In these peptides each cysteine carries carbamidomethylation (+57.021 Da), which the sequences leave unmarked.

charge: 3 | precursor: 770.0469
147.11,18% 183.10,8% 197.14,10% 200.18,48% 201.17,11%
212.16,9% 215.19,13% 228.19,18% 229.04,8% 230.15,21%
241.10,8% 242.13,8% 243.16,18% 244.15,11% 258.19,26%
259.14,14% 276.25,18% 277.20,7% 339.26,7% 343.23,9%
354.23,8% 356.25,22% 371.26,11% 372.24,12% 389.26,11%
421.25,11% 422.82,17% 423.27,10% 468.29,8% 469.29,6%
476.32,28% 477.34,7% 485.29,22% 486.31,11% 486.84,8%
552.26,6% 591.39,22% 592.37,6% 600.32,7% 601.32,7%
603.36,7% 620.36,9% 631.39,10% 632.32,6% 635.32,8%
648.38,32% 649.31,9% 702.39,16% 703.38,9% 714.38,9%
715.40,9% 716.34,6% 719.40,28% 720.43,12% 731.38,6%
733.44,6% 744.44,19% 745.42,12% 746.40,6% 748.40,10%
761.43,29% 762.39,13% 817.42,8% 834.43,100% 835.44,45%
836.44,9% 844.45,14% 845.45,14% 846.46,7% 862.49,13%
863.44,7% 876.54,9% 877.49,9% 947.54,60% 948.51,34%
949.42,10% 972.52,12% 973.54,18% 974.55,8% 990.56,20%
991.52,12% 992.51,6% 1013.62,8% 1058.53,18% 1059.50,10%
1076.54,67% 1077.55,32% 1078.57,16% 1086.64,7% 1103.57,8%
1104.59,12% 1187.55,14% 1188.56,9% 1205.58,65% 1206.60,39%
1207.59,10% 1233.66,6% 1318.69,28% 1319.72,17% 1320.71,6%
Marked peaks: y1+ +K 147.11 | y2+ +E 276.25 | y3+ +L 389.26 | y4+ +S 476.32 | y5+ +D 591.39 | y6+ +Q 719.40 | y7+ +D 834.43 | y8+ +L 947.54 | y9+ +E 1076.54 | y10+ +E 1205.58 | y10++ 603.36 | y11+ +L 1318.69 | b2+ +NL 228.19 | b3+ +Q 356.25 | b4+ +E 485.29 | b5+ +Y 648.38 | b6+ +L 761.43 | b7+ +T 862.49 | b8+ +Q 990.56 | b9+ +L 1103.57 | b9++ 552.26 | y2-H2O+ 258.19 | y3-H2O+ 371.26 | y3-NH3+ 372.24 | y6-NH3+ 702.39 | y7-NH3+ 817.42 | b3-NH3+ 339.26 | b4-NH3+ 468.29 | b6-NH3+ 744.44 | b7-H2O+ 844.45 | b8-H2O+ 972.52 | b8-NH3+ 973.54 | b9-NH3+ 1086.64 | a2+ 200.18 | a5+ 620.36 | a6+ 733.44 | y4+ 13C 477.34 | y5+ 13C 592.37 | b5+ 13C 649.31 | y6-NH3+ 13C 703.38 | y6+ 13C 720.43 | b6-NH3+ 13C 745.42 | b6+ 13C 762.39 | y7+ 13C 835.44 | b7+ 13C 863.44 | y8+ 13C 948.51 | b8-NH3+ 13C 974.55 | b8+ 13C 991.52 | y9+ 13C 1077.55 | y10+ 13C 1206.60 | y11+ 13C 1319.72
Putative peptide: NLQEYLTQLEELDQDSLEK (0.99)
Modified residues: none; Chemical formula: C99H158N24O39; Intensity explained: 70%; Cleavages seen: 17 of 18; Protein match: Periplasmic solute binding protein (Nmar_0328, A9A440); Position in protein: 182-200

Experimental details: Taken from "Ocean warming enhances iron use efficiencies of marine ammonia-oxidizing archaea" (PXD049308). The sample under study is from Nitrosopumilus maritimus SCM1. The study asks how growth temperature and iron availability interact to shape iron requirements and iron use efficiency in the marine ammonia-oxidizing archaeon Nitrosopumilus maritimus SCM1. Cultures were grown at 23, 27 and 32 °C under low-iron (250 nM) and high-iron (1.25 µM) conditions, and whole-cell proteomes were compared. Protease for the digest: trypsin. The mass spectrometer used for acquisition was Orbitrap Fusion. Fragment m/z values are accurate only to about 0.5.